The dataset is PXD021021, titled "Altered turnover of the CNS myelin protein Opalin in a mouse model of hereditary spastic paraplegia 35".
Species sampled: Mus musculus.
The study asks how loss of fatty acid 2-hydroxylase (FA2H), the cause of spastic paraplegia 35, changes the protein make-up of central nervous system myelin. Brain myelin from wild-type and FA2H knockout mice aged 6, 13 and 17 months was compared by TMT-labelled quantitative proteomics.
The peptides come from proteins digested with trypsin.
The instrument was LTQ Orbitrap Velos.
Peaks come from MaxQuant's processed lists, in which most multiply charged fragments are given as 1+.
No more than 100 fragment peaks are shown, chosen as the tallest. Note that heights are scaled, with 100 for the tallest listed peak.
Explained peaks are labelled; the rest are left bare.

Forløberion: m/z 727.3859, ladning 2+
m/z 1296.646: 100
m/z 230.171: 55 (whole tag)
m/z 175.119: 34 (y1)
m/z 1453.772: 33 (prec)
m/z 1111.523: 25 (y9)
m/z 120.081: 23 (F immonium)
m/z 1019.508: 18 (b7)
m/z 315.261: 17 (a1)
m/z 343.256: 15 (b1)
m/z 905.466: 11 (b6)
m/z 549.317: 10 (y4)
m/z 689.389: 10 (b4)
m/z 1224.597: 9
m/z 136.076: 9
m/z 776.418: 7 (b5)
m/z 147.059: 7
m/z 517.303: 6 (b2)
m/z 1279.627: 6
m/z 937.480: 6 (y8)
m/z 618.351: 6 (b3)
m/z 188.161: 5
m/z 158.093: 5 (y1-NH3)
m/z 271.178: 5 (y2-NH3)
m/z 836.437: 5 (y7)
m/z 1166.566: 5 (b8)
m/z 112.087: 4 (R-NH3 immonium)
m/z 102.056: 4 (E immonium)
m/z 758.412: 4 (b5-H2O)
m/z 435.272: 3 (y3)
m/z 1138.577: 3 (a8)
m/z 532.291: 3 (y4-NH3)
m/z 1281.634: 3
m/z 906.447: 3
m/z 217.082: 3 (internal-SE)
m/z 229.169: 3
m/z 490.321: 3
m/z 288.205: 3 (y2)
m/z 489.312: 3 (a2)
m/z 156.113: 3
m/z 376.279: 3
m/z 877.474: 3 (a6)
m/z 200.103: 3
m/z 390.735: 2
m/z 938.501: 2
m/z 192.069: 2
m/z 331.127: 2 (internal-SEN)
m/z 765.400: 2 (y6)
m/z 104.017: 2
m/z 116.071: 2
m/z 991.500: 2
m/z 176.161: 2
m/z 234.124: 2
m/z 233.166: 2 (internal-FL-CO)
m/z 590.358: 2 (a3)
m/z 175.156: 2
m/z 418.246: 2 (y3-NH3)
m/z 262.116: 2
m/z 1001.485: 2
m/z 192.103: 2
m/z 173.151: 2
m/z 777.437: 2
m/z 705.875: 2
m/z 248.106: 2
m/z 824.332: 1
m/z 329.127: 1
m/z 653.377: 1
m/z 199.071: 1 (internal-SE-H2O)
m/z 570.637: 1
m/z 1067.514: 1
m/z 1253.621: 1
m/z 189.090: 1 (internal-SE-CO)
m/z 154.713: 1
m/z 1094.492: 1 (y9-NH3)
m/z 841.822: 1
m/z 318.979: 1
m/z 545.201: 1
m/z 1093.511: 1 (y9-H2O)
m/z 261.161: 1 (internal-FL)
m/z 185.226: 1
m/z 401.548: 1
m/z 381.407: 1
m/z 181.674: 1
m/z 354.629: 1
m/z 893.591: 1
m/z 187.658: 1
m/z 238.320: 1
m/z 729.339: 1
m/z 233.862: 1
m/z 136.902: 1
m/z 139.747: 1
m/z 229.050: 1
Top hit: [TMT6plex]-IC[Propionamide]TASENFLR, probability 0.99
Calculated mass: 1452.7598 Da
Precursor error: -1.7 ppm
Bond coverage: 9 of 9
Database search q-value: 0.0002
Protein match: Neuronal membrane glycoprotein M6-a (Gpm6a, P35802)
Location: 191-200
Organism: Mus musculus